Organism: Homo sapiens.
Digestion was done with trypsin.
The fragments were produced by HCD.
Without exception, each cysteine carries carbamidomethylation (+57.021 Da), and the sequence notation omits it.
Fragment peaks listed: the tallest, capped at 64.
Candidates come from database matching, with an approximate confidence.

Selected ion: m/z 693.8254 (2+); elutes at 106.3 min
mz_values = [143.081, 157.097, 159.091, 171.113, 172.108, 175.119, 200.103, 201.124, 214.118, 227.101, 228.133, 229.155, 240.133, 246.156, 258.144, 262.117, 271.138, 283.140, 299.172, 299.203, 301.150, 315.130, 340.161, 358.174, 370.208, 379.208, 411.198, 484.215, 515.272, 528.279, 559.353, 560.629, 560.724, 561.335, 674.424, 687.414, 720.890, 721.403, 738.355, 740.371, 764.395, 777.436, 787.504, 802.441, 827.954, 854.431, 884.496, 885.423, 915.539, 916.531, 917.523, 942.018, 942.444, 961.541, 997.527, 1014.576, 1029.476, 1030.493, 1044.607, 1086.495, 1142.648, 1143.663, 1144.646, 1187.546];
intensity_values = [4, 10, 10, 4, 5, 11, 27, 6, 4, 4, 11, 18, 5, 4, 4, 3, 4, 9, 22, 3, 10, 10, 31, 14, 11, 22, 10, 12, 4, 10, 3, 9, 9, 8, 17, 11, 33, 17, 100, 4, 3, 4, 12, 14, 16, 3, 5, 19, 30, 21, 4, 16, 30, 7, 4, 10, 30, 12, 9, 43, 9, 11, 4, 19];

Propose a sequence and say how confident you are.
#1 (carb)-GVTGSGFPFDFGR [99%]

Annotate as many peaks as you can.
y6	738.355
y10	1086.495
b4-H2O	340.161
y8	942.444
y9	1029.476
b2	200.103
y3	379.208
y7	885.423
y11	1187.546
b4	358.174
b6-H2O	484.215
y1	175.119
b3	301.150
b3-H2O	283.140
internal VT	201.124
internal VTG-H2O	240.133
a2	172.108
internal VTG	258.144

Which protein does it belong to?
TBC1 domain family member 2B (TBC1D2B, Q9UPU7), residues 283 to 295.

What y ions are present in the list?
y1, y3, y6, y7, y8, y9, y10 and y11.

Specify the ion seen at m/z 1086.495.
That peak, m/z 1086.495, is y10: the last 10 residues (GSGFPFDFGR), charge 1+.

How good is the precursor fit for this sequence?
That is an error of -0.1 ppm, since the calculated m/z is 693.8255.